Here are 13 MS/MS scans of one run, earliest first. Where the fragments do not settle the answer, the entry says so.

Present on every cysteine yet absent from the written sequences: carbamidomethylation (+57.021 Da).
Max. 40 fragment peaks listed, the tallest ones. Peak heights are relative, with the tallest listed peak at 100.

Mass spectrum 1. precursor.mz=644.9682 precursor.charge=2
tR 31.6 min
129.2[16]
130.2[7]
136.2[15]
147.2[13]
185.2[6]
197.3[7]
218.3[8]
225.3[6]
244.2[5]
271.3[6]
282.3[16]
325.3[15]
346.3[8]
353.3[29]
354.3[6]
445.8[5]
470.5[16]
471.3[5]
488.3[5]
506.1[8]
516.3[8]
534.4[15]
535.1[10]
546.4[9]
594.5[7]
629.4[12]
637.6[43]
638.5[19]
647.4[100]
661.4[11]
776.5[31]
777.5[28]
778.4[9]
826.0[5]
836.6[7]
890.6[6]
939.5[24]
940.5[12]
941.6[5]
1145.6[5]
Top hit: no confident match
Precursor neutral mass: 1287.922 Da

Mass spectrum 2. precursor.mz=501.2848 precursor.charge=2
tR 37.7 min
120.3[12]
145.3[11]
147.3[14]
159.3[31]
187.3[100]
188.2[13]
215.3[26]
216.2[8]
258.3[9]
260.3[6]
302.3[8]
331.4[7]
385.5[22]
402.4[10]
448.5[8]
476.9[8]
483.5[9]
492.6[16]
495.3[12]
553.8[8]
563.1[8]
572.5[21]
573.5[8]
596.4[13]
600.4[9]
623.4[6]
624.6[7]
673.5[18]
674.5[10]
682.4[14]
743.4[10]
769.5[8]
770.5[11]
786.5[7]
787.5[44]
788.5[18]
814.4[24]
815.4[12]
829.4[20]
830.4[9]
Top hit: DVNTAVAAIK, 99%
Calculated mass: 1000.5553 Da | Precursor error: -0.3 ppm | Precursor neutral mass: 1000.555 Da | Order not fixed by the main ion series: D1-V2, A5-V6
Peak identities: y1 at 147.3; y2 at 260.3; y3 at 331.4; y4 at 402.4; y6 at 572.5; y7 at 673.5; y8 at 787.5; b2 at 215.3; b6 at 600.4; y8-H2O at 769.5; y8-NH3 at 770.5; a2 at 187.3; parent-H2O^2 at 492.6; y6 iso1 at 573.5; y7 iso1 at 674.5; y8 iso1 at 788.5

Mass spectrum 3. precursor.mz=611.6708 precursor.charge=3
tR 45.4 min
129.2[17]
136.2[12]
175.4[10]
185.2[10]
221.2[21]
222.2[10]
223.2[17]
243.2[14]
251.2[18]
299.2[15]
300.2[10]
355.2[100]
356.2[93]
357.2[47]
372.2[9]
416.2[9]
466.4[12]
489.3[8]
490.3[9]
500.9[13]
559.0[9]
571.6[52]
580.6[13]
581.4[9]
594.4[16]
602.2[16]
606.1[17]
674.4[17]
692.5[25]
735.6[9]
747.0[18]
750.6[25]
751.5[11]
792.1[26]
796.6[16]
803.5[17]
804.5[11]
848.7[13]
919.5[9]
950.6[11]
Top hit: HLNIVDPLKETNNLGR, 90%
Calculated mass: 1831.9904 Da | Precursor error: +0.1 ppm | Precursor neutral mass: 1831.991 Da | Order not fixed by the main ion series: N3-D6, P7-L8, T11-G15
Peak identities: y1 at 175.4; y6 at 674.4; y7 at 803.5; y8^2 at 466.4; y10^2 at 571.6; y14^2 at 792.1; y15^2 at 848.7; b2 at 251.2; b6 at 692.5; b10^2 at 580.6; a2 at 223.2; y7 iso1 at 804.5

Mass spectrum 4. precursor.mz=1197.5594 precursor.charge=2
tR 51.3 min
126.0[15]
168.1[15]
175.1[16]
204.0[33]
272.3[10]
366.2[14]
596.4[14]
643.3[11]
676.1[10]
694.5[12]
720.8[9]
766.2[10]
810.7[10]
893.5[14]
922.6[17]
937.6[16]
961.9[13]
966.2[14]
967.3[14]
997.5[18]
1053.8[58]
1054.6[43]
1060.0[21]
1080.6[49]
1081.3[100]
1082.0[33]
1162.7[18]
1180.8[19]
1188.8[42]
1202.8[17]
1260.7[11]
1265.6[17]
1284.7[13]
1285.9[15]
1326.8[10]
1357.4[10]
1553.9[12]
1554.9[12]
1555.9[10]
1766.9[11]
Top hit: no reliable match
Precursor neutral mass: 2393.104 Da

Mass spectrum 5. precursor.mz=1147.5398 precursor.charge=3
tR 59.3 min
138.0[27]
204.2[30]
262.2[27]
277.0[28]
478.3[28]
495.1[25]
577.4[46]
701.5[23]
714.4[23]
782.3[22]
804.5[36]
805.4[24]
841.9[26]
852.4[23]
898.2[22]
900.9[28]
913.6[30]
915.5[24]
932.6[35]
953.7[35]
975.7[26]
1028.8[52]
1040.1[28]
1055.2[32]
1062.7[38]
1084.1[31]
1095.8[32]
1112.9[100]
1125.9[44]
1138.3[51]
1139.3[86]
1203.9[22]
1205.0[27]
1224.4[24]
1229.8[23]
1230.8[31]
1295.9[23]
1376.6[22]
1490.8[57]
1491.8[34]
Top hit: none found
Precursor neutral mass: 3439.598 Da

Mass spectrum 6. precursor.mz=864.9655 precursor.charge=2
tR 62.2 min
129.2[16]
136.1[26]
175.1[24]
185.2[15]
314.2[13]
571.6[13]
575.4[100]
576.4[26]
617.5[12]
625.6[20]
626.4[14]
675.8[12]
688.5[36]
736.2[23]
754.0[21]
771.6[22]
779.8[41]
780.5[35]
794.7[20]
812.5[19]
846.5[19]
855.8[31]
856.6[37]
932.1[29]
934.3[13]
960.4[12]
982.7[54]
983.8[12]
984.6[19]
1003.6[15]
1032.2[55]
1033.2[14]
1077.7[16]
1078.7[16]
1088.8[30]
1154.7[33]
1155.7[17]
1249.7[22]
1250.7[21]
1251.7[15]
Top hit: AVPVLAGVCATDPFRR, 90%
Calculated mass: 1727.9141 Da | Precursor error: +1.4 ppm | Precursor neutral mass: 1727.916 Da | Order not fixed by the main ion series: A1-V2, P3-L5, A6-D12, P13-R15
Peak identities: y1 at 175.1; y4 at 575.4; y11 at 1249.7; y11^2 at 625.6; y14^2 at 779.8; b12 at 1154.7; y2-NH3 at 314.2; parent-H2O^2 at 855.8; y4 iso1 at 576.4; b12 iso1 at 1155.7; y11 iso1 at 1250.7

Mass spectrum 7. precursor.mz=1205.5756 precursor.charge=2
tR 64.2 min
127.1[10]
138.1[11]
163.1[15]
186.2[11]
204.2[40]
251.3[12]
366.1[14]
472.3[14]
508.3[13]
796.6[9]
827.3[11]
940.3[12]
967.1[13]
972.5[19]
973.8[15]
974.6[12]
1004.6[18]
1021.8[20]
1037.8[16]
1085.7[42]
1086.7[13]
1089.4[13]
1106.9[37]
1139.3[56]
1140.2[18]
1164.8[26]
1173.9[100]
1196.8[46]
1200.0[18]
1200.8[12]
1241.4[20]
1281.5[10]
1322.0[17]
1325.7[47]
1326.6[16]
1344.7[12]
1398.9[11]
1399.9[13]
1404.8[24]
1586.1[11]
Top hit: LHTGVGM[+15.9949]IFLPQDDTFM[+15.9949]QEAK, 90%
Calculated mass: 2409.1345 Da | Precursor error: +0.9 ppm | Precursor neutral mass: 2409.137 Da | Order not fixed by the main ion series: L1-H2, T3-V5, G6-I8, P11-K21
Peak identities: y11 at 1325.7; y13 at 1586.1; b2 at 251.3; b5 at 508.3; b9 at 972.5; b10 at 1085.7; b11-H2O at 1164.8; parent-H2O^2 at 1196.8; b10 iso1 at 1086.7; y11 iso1 at 1326.6

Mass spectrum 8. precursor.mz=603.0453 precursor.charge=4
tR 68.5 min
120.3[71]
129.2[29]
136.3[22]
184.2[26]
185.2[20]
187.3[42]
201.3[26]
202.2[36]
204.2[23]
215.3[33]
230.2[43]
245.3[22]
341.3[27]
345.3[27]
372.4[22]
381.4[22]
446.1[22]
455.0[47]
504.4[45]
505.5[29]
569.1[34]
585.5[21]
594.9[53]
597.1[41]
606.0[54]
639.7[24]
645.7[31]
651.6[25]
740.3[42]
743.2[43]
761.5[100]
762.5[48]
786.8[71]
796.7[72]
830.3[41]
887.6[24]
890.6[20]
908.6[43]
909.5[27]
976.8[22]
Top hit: NDDLEELKELGSGTFGTVYHGK, 99%
Calculated mass: 2408.1496 Da | Precursor error: +1.0 ppm | Precursor neutral mass: 2408.152 Da | Order not fixed by the main ion series: N1-D2, E5-L10, G11-T14, G16-V18, G21-K22
Peak identities: y2 at 204.2; y3 at 341.3; y4 at 504.4; y7 at 761.5; y7^2 at 381.4; y8 at 908.6; y8^2 at 455.0; y12^2 at 606.0; y18^2 at 976.8; y18^3 at 651.6; b2 at 230.2; b3 at 345.3; y1-H2O at 129.2; y2-NH3 at 187.3; y5-H2O at 585.5; y8-H2O at 890.6; a2 at 202.2; imm(F) at 120.3; imm(Y) at 136.3; y7 iso1 at 762.5; y8 iso1 at 909.5

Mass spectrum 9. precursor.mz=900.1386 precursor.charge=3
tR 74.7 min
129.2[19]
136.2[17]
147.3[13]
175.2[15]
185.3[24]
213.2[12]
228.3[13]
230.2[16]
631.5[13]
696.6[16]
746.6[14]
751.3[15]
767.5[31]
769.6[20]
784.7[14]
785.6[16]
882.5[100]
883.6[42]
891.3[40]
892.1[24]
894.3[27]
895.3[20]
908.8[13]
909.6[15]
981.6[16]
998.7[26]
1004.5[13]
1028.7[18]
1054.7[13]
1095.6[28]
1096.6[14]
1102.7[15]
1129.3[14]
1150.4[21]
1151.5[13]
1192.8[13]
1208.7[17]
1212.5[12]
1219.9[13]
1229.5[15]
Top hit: VITKPLTM[+15.9949]ATFGDVLNVPSYDSVSK, 90%
Calculated mass: 2697.3935 Da | Precursor error: +0.2 ppm | Precursor neutral mass: 2697.394 Da | Order not fixed by the main ion series: V1-I2, T3-K4, P5-D13, P18-S24
Peak identities: y1 at 147.3; y8 at 882.5; y9 at 981.6; y10 at 1095.6; y11 at 1208.7; y21^2 at 1129.3; b2 at 213.2; b13^2 at 696.6; y1-H2O at 129.2; b10-H2O at 1054.7; a2 at 185.3; parent-H2O^3 at 894.3; imm(Y) at 136.2; y8 iso1 at 883.6; y10 iso1 at 1096.6

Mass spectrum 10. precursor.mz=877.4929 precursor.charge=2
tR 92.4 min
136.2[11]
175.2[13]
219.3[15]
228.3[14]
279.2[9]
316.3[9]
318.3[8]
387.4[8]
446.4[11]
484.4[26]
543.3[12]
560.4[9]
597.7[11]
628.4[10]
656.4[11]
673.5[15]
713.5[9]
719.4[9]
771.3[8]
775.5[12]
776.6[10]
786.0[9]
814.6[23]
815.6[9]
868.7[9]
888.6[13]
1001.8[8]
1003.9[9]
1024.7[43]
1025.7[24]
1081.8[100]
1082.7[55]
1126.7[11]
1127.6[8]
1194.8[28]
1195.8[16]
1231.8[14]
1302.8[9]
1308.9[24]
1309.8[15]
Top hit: FAVQNLGPLGCLPIVR, 99%
Calculated mass: 1752.9709 Da | Precursor error: +0.2 ppm | Precursor neutral mass: 1752.971 Da | Order not fixed by the main ion series: F1-A2, P8-L9, G10-C11, I14-V15
Peak identities: y1 at 175.2; y3 at 387.4; y4 at 484.4; y5 at 597.7; y7 at 814.6; y9 at 1024.7; y10 at 1081.8; y11 at 1194.8; y12 at 1308.9; b2 at 219.3; b3 at 318.3; b4 at 446.4; b5 at 560.4; b6 at 673.5; b5-NH3 at 543.3; b6-NH3 at 656.4; b7-NH3 at 713.5; parent-H2O^2 at 868.7; y7 iso1 at 815.6; y9 iso1 at 1025.7; y10 iso1 at 1082.7; y11 iso1 at 1195.8; y12 iso1 at 1309.8

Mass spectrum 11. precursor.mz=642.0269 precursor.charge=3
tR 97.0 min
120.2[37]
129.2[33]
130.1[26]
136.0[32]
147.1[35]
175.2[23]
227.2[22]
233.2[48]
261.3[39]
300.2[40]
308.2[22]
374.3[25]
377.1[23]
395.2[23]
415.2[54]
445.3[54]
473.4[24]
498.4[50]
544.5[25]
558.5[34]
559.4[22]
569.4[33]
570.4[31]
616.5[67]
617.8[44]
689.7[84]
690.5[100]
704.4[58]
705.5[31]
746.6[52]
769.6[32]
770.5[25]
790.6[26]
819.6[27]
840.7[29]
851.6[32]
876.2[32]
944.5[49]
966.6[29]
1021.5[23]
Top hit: NGFSGNLPPSIASLAPILR, 90%
Calculated mass: 1923.0578 Da | Precursor error: +0.6 ppm | Precursor neutral mass: 1923.059 Da | Order not fixed by the main ion series: N1-L7, P8-I11, S13-A15, P16-L18
Peak identities: y1 at 175.2; y4 at 498.4; y7 at 769.6; y8 at 840.7; y12^2 at 617.8; b7 at 690.5; y5 or y11^2 at 569.4; imm(F) at 120.2

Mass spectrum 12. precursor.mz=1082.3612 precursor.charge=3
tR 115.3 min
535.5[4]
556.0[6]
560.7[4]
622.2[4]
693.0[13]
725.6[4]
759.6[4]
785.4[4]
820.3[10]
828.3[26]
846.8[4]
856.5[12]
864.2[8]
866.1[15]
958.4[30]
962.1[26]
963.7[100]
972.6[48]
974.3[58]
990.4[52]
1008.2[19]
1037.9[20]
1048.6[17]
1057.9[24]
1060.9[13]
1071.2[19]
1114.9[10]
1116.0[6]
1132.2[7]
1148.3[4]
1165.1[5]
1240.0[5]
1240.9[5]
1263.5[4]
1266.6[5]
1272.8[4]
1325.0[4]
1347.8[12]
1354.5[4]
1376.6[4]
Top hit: unknown
Precursor neutral mass: 3244.062 Da

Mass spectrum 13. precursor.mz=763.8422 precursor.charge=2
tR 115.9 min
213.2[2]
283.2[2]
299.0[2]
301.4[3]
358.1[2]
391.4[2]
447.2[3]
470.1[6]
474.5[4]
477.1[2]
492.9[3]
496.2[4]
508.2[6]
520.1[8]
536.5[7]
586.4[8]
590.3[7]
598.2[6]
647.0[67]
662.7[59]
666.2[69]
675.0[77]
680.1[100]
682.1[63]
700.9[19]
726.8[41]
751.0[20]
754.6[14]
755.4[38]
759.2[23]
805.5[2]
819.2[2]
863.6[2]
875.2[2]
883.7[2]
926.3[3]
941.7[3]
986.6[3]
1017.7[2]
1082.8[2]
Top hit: none found
Precursor neutral mass: 1525.670 Da

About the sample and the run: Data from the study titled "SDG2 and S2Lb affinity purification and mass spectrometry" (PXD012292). Sample source (organism): Arabidopsis thaliana. Affinity purification-mass spectrometry was used to identify proteins interacting with the Arabidopsis histone H3K4 methyltransferase SDG2 and the COMPASS-like subunit S2Lb. Immunoprecipitates from myc-SDG2 and S2Lb-GFP expressing seedlings were compared with wild-type seedling controls across biological replicates. The proteins were cleaved with trypsin. MS used: Orbitrap Fusion. Expect fragment mass errors of up to 0.5 m/z.